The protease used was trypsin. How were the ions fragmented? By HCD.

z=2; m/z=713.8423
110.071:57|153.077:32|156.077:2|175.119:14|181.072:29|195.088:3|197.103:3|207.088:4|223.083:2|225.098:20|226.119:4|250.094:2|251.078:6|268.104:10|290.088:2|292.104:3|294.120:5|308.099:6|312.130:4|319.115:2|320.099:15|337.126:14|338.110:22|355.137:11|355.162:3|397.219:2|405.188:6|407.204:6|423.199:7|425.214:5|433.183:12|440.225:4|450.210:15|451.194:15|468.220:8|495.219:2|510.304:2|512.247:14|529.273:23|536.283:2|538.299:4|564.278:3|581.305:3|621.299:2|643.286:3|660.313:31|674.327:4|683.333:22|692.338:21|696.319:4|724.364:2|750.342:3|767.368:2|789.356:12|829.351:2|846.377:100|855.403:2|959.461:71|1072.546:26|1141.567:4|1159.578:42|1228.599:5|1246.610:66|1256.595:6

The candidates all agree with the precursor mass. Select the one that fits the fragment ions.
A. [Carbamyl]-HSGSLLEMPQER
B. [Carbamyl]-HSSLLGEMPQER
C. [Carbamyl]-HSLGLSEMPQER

[Carbamyl]-HSSLLGEMPQER, labeled B. Totals of matched b and y ions: 9 for A, 15 for B and 9 for C.

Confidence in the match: 90%
Ions assigned: 175.119 is y1 | 529.273 is y4 | 660.313 is y5 | 789.356 is y6 | 846.377 is y7 | 959.461 is y8 | 1072.546 is y9 | 1159.578 is y10 | 1246.610 is y11 | 181.072 is b1 | 268.104 is b2 | 355.137 is b3 | 468.220 is b4 | 581.305 is b5 | 767.368 is b7 | 512.247 is y4-NH3 | 643.286 is y5-NH3 | 829.351 is y7-NH3 | 1141.567 is y10-H2O | 1228.599 is y11-H2O | 250.094 is b2-H2O | 337.126 is b3-H2O | 450.210 is b4-H2O | 153.077 is a1 | 440.225 is a4 | 226.119 is PQ internal | 355.162 is PQE internal | 110.071 is immonium H